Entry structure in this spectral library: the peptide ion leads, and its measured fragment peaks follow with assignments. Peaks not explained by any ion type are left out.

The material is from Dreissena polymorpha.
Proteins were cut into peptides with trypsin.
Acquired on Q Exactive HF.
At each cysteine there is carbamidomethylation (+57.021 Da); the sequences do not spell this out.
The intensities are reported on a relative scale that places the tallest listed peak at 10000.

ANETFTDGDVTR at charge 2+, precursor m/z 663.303
102.055 (966) [E immonium]
120.081 (2922) [F immonium]
158.093 (1058) [a2]
169.061 (3887) [b2-NH3]
175.119 (2257) [y1]
186.087 (8848) [b2]
216.098 (316) [NE-CO internal]
221.128 (1139) [TF-CO internal]
226.082 (642) [NE-H2O internal]
244.093 (1326) [NE internal]
249.123 (595) [TF internal]
259.139 (717) [y2-NH3]
276.167 (1200) [y2]
297.118 (306) [b3-H2O]
298.102 (1774) [b3-NH3]
315.130 (2734) [b3]
327.130 (1179) [NET-H2O internal]
345.141 (341) [NET internal]
375.234 (3870) [y3]
398.168 (1115) [b4-H2O]
399.153 (1086) [b4-NH3]
416.176 (640) [b4]
497.238 (321) [y9-H2O^2+]
547.283 (8354) [y5]
646.288 (331) [b6-H2O]
763.358 (10000) [y7]
892.410 (786) [y8-H2O]
910.427 (8130) [y8]
993.463 (818) [y9-H2O]
1011.475 (6221) [y9]
1122.500 (1005) [y10-H2O]
1140.523 (2078) [y10]
Match confidence: 99%

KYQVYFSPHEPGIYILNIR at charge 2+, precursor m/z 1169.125
175.119 (1052) [y1]
228.133 (906) [QV internal]
292.128 (1801) [YQ internal]
292.163 (640) [b2]
391.199 (1975) [YQV internal]
420.223 (671) [b3]
515.327 (557) [y4]
519.292 (1815) [b4]
791.474 (847) [y6]
829.432 (817) [b6]
916.446 (2177) [b7]
1058.644 (10000) [y9]
1187.675 (1819) [y10]
1279.601 (1989) [b10]
1421.787 (9932) [y12]
1508.818 (6123) [y13]
1655.888 (2869) [y14]
1656.900 (3562) [y14 M+1]
Match confidence: 99%

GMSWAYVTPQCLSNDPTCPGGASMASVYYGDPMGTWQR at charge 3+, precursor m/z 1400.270
303.177 (420) [y2]
341.126 (188) [PTC-H2O internal]
345.155 (210) [SWA internal]
359.136 (241) [PTC internal]
370.170 (255) [PGGAS internal]
386.148 (474) [PQC internal]
472.231 (268) [y3-NH3]
489.259 (580) [y3]
515.204 (235) [b5-H2O]
590.304 (194) [y4]
647.323 (882) [y5]
668.284 (206) [a6]
678.268 (314) [b6-H2O]
696.278 (265) [b6]
700.304 (291) [PQCLSN internal]
777.334 (455) [b7-H2O]
778.354 (276) [y6]
795.351 (294) [b7]
857.406 (277) [y7-H2O]
858.401 (439) [y7-NH3]
875.418 (10000) [y7]
878.393 (521) [b8-H2O]
896.396 (446) [b8]
916.381 (759) [y16-NH3^2+]
990.446 (539) [y8]
1047.465 (2126) [y9]
1065.976 (249) [y20^2+]
1066.470 (434) [y20^2+ M+1]
1210.527 (1995) [y10]
1373.592 (3210) [y11]
1472.659 (750) [y12]
1559.694 (1357) [y13]
1630.723 (865) [y14]
1761.755 (275) [y15]
1848.808 (507) [y16]
2130.945 (853) [y20]
2489.084 (282) [y23]
Match confidence: 99%